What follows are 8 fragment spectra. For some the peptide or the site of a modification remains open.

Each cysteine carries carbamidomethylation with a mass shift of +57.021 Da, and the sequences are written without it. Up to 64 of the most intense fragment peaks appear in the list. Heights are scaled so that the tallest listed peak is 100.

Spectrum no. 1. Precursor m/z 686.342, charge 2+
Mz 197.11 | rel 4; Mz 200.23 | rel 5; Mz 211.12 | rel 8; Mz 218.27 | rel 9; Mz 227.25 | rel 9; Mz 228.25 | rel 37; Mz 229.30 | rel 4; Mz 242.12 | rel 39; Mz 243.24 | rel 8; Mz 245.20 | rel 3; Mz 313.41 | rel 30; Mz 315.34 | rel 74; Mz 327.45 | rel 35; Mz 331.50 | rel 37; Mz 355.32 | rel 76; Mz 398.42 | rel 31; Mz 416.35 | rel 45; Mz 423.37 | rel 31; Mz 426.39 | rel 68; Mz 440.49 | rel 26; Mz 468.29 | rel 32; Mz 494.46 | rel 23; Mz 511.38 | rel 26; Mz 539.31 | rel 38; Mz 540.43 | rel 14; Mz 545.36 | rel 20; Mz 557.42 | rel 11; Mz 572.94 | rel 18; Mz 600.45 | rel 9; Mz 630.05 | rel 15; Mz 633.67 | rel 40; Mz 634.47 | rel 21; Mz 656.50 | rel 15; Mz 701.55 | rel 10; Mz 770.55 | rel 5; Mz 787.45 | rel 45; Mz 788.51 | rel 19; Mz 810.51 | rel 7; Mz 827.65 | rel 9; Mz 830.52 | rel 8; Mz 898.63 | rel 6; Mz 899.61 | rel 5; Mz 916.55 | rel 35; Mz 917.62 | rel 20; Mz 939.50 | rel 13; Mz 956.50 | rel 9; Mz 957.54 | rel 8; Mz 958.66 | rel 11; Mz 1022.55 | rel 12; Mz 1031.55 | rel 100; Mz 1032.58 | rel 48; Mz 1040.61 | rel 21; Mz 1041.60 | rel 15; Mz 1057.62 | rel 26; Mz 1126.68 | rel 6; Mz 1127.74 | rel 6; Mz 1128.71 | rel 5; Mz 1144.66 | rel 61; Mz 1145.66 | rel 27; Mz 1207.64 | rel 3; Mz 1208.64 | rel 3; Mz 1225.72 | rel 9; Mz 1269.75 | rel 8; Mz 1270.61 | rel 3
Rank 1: none found

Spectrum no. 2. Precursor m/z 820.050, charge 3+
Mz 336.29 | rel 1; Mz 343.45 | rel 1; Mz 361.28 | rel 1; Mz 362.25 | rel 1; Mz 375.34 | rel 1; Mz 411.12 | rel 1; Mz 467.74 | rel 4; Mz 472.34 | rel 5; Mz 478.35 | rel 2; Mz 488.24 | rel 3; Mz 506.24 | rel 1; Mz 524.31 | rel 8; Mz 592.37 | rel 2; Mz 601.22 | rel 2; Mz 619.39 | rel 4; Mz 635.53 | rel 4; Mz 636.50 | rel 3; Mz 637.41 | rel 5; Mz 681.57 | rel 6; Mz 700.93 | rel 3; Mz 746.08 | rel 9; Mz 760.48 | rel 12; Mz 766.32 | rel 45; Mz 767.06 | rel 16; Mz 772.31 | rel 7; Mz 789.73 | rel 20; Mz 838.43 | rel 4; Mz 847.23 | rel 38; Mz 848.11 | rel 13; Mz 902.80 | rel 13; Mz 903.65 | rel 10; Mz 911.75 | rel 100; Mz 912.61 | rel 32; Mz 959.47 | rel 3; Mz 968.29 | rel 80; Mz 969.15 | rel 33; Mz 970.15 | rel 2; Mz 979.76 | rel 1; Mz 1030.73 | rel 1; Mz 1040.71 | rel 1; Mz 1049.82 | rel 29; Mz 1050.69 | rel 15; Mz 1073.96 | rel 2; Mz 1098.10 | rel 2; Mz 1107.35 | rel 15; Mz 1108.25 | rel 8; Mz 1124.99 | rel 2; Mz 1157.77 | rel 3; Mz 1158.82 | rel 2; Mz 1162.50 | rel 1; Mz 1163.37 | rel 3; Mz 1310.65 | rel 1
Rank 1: GSTDFIEDTEEN(deam)ALNGKYPLSR isolated at M+1 (confidence 60%) / GSTDFIEDTEENALN(deam)GKYPLSR isolated at M+1 (confidence 15%)
Marked peaks (best match):
m/z 467.74: y8++
m/z 472.34: y4
m/z 524.31: y9++
m/z 635.53: y5
m/z 746.08: y13++
m/z 902.80: b17-H2O++
m/z 911.75: b17++

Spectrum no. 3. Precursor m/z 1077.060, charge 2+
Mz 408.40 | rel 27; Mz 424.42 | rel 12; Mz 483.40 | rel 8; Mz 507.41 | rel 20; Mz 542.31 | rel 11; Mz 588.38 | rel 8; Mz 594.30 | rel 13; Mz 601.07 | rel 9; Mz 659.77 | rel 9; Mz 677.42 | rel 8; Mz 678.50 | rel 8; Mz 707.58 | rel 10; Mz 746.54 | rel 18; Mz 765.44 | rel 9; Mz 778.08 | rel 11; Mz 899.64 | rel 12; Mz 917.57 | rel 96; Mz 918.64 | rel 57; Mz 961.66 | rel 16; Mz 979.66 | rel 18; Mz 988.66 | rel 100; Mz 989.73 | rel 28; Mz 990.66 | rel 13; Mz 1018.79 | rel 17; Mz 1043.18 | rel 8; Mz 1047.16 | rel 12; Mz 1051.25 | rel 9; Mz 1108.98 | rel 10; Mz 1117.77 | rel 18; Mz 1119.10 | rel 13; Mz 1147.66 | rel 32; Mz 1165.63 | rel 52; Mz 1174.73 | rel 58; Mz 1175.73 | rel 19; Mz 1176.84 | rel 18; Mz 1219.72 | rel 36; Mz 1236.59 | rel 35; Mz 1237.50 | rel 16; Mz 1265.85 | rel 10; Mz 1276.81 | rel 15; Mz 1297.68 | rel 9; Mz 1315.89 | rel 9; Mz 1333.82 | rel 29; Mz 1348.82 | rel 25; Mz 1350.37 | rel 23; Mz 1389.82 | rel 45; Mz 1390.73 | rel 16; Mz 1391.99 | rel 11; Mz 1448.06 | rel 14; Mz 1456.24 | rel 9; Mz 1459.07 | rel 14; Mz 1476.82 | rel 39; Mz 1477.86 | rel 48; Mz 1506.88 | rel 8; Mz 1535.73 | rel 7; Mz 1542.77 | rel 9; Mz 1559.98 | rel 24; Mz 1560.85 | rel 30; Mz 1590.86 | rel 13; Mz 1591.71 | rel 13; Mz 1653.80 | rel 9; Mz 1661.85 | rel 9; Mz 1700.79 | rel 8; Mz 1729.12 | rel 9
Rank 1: unknown

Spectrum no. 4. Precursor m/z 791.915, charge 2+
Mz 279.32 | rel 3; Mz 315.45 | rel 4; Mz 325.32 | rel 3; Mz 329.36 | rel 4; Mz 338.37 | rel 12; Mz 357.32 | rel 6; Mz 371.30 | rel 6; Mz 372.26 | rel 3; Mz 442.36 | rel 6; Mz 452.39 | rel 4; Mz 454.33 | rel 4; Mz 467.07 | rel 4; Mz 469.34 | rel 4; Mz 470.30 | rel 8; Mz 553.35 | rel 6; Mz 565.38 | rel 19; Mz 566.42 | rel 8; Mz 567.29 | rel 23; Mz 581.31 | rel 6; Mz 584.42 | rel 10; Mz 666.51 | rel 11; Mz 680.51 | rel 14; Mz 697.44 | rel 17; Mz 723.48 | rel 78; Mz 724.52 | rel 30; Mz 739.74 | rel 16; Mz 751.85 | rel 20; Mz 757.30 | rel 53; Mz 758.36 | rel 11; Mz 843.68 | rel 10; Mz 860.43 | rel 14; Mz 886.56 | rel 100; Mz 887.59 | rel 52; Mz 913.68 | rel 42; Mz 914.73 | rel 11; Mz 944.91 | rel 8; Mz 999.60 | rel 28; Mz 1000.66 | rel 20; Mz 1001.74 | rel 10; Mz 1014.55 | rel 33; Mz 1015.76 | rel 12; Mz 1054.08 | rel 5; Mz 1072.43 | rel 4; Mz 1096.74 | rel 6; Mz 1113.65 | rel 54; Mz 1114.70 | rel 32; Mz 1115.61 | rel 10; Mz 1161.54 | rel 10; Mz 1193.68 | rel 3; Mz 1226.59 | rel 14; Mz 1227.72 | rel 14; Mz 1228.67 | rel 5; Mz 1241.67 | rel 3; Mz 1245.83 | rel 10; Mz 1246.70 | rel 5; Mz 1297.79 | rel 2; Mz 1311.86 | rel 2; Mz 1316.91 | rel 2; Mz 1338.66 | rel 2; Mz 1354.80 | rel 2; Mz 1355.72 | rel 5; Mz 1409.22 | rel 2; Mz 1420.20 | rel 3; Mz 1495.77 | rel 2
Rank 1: no confident match

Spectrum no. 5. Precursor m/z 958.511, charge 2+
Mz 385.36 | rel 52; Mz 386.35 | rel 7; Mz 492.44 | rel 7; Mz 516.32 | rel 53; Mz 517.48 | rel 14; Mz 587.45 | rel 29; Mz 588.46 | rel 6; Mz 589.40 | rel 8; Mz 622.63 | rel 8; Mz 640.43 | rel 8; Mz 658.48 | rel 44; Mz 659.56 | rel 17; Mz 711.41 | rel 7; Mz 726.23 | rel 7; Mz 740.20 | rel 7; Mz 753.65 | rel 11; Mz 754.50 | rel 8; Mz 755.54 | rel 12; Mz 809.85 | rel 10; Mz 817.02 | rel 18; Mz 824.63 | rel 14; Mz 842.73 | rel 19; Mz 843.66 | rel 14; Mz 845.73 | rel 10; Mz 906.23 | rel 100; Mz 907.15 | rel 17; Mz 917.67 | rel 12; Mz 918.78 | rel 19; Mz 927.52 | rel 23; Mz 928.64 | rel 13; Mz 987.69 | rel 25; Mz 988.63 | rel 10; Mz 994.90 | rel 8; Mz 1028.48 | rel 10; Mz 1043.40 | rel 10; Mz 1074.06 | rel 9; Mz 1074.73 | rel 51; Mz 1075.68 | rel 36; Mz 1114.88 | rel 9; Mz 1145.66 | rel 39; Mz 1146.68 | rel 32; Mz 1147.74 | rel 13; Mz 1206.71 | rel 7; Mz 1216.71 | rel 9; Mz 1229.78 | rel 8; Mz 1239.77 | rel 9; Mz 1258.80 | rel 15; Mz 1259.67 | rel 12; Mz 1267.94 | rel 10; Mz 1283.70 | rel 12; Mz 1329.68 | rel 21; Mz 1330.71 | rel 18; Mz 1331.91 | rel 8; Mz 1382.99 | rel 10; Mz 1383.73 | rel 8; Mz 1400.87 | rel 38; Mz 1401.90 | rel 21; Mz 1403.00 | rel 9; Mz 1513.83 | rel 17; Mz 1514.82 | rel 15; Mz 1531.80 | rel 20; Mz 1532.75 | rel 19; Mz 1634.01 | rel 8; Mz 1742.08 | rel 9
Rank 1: no reliable match

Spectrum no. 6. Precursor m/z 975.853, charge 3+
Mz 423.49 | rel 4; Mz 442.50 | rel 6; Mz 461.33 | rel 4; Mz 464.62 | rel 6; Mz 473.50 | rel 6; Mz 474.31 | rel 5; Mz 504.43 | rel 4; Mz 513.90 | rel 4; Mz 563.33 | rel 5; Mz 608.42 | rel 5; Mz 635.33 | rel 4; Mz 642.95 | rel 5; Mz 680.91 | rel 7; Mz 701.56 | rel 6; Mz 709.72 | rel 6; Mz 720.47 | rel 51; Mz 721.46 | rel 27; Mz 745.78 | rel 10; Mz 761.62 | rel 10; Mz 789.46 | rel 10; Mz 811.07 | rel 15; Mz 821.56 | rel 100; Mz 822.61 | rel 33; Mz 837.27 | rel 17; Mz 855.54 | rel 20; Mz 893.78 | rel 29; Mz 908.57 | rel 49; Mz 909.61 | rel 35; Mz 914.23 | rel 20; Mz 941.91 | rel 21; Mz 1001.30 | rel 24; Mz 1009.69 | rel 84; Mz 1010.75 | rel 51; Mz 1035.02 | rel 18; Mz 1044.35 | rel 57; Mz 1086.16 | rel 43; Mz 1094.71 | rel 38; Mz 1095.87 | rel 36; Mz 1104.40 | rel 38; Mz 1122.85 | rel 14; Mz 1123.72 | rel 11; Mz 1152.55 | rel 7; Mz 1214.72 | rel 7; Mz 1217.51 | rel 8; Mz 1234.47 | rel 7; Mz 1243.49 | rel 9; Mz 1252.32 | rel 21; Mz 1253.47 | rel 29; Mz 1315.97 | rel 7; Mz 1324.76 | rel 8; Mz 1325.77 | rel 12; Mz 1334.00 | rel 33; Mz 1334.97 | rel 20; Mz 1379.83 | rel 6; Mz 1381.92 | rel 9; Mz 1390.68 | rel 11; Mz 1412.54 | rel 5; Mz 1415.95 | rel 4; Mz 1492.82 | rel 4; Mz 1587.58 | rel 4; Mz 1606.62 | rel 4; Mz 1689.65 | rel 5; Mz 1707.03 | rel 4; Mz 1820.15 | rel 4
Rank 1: LAESHTPLVATVLAE(me)DAALTSTPEAYLK (confidence 35%) / LAE(me)SHTPLVATVLAEDAALTSTPEAYLK (confidence 30%) / LAESHTPLVATVLAED(me)AALTSTPEAYLK (confidence 15%)
These differ only in where the modification sits.
Marked peaks (best match):
m/z 423.49: y3
m/z 720.47: y6
m/z 721.46: y6 13C
m/z 821.56: y7
m/z 822.61: y7 13C
m/z 893.78: b18-H2O++
m/z 908.57: y8
m/z 909.61: y8 13C
m/z 1009.69: y9 or b20++
m/z 1044.35: b21-H2O++
m/z 1094.71: b22-H2O++
m/z 1122.85: y10
m/z 1123.72: y10 13C
m/z 1152.55: b23++
m/z 1243.49: b25-H2O++
m/z 1252.32: b25++
m/z 1324.76: b26-H2O++
m/z 1334.00: b26++
m/z 1379.83: y13
m/z 1390.68: b27++
m/z 1707.03: y16

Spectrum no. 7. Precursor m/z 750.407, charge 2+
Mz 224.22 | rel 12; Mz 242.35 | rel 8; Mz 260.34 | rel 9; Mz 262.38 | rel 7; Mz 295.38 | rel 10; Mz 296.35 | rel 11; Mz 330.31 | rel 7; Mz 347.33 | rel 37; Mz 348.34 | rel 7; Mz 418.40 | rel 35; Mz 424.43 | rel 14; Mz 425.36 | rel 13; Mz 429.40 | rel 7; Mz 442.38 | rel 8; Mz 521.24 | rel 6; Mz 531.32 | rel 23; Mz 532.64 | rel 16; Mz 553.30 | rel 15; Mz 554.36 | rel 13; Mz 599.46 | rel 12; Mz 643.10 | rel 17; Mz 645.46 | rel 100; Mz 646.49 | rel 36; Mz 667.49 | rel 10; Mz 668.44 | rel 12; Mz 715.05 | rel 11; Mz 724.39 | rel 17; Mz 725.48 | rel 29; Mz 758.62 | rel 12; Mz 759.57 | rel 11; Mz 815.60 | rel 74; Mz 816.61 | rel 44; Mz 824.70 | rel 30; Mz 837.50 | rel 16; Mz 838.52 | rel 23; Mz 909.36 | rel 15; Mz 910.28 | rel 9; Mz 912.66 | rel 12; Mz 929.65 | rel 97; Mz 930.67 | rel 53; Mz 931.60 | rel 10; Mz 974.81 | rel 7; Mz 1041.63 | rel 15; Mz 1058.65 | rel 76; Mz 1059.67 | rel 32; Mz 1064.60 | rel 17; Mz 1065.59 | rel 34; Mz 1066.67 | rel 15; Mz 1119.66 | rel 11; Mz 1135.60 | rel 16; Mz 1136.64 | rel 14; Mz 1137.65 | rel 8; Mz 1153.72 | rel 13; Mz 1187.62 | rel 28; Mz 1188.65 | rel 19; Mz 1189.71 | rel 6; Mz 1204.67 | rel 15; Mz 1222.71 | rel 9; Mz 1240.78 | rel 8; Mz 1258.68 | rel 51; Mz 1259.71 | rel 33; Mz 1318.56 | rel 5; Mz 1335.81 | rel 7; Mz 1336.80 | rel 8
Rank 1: unidentified

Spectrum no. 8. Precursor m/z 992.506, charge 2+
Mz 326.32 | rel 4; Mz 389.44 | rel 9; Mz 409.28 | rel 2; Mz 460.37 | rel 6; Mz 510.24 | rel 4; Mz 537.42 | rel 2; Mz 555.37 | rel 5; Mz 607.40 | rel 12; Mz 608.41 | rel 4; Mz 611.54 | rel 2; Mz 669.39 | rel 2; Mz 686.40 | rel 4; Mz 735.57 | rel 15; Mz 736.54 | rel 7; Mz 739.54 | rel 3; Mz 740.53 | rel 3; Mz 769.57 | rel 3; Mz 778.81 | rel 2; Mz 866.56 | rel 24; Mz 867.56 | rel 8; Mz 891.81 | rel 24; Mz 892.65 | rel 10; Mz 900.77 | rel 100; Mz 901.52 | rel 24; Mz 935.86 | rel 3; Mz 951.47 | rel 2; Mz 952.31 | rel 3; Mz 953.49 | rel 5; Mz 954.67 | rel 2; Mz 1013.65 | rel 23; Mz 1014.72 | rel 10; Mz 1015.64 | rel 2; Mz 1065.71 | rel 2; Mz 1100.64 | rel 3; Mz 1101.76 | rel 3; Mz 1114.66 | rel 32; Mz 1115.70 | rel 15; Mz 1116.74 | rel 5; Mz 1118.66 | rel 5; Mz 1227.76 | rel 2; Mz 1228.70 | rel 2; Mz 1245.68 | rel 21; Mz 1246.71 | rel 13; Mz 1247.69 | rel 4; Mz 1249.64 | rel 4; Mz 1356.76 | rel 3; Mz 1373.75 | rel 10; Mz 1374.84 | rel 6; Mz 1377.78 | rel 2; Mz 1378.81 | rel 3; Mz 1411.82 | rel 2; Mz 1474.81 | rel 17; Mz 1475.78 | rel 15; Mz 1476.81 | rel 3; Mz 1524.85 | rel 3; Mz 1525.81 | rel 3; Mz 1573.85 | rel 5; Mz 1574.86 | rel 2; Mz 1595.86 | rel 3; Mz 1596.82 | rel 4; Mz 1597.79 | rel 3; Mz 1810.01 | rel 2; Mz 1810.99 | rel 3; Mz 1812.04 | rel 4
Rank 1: LAPEVTQMTFMQFASLR(me) (confidence 80%)
Marked peaks:
m/z 389.44: y3
m/z 460.37: y4
m/z 510.24: b5
m/z 607.40: y5
m/z 608.41: y5 13C
m/z 735.57: y6
m/z 736.54: y6 13C
m/z 739.54: b7
m/z 866.56: y7
m/z 867.56: y7 13C
m/z 891.81: y15-H2O++
m/z 900.77: y15++
m/z 953.49: b9-H2O
m/z 1013.65: y8
m/z 1014.72: y8 13C
m/z 1100.64: b10-H2O
m/z 1114.66: y9
m/z 1115.70: y9 13C
m/z 1118.66: b10
m/z 1227.76: y10-H2O
m/z 1228.70: y10-NH3
m/z 1245.68: y10
m/z 1246.71: y10 13C
m/z 1249.64: b11
m/z 1356.76: y11-NH3
m/z 1373.75: y11
m/z 1374.84: y11 13C
m/z 1377.78: b12
m/z 1474.81: y12
m/z 1475.78: y12 13C
m/z 1524.85: b13
m/z 1525.81: b13 13C
m/z 1573.85: y13
m/z 1574.86: y13 13C
m/z 1595.86: b14

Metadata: The digesting enzyme was trypsin. Instrument used: LTQ Orbitrap Velos. MS2 resolution: low (0.5 m/z tolerance).